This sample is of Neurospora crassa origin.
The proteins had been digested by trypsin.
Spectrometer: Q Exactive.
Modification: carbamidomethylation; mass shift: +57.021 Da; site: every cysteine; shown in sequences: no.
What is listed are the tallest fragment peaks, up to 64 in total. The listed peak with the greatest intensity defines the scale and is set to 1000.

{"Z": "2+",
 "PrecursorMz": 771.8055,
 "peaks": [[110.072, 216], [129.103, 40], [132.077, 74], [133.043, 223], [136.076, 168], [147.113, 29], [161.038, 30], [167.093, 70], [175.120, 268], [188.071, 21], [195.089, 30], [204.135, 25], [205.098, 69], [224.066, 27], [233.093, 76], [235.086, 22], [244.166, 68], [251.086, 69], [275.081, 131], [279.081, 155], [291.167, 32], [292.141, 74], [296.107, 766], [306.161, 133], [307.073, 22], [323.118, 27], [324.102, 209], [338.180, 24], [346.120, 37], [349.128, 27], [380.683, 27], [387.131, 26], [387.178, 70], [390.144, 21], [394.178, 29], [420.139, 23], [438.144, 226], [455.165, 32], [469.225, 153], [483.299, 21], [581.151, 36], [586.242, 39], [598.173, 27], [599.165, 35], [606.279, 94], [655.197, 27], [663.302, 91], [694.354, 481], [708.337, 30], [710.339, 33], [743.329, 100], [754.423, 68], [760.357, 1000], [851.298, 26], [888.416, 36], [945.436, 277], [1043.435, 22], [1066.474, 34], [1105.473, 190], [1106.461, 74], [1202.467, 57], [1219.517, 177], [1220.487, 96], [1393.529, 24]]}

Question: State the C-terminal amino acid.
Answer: Arginine (R)

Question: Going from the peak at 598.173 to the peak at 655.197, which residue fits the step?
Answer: Taking the difference yields 57.024, in agreement with glycine (G), residue mass 57.021.

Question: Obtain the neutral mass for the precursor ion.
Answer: In daltons, 1541.596, from (m/z − 1.00728) × 2.

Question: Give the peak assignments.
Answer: 110.072 -> imm(H) | 133.043 -> a1+ | 136.076 -> imm(Y) | 167.093 -> int GH-CO | 175.120 -> y1+ | 195.089 -> int GH | 275.081 -> int NC | 292.141 -> int PGH | 296.107 -> a2+ | 306.161 -> y2+ | 324.102 -> b2+ | 346.120 -> int CGQ | 380.683 -> y6++ | 420.139 -> b3-H2O+ | 438.144 -> b3+ | 469.225 -> y3+ | 581.151 -> b4-NH3+ | 586.242 -> int PGHYM | 598.173 -> b4+ | 606.279 -> y4+ | 655.197 -> b5+ | 663.302 -> y5+ | 743.329 -> y6-NH3+ | 760.357 -> y6+ | 888.416 -> y7+ | 945.436 -> y8+ | 1105.473 -> y9+ | 1202.467 -> y10-NH3+ | 1219.517 -> y10+

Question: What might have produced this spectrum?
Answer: CYNCGQPGHYMR, probability 99%

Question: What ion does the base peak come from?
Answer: That peak, m/z 760.357, is y6+: the last 6 residues (PGHYMR), charge 1+.

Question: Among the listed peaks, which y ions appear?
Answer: y1, y2, y3, y4, y5, y6, y7, y8, y9 and y10.

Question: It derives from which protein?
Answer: Zinc knuckle domain-containing protein (NCU05800, V5ILT0), residues 80 to 91.

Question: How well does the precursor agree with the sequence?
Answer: Calc. m/z 771.8054, error +0.1 ppm.